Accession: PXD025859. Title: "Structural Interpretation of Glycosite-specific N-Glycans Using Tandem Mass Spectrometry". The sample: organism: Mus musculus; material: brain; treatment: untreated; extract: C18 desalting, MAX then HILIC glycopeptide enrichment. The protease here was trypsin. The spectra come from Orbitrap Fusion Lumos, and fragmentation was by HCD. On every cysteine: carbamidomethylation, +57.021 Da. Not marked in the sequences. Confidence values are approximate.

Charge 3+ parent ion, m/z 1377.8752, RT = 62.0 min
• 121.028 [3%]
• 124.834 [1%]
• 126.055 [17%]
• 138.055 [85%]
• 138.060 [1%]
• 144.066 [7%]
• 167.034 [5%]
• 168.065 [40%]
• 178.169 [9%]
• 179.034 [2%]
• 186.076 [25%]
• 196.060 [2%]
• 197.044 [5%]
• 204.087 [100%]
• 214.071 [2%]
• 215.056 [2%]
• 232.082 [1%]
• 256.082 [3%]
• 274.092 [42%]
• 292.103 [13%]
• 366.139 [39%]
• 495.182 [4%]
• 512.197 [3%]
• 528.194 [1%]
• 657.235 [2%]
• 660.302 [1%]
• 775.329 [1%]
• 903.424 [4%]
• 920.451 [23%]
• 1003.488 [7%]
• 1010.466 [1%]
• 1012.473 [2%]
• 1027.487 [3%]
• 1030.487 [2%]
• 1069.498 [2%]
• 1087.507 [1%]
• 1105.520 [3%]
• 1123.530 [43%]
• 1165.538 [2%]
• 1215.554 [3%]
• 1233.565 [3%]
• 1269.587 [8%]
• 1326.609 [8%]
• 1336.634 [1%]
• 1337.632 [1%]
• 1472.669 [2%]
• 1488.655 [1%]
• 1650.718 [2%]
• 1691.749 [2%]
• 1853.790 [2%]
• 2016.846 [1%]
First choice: no reliable match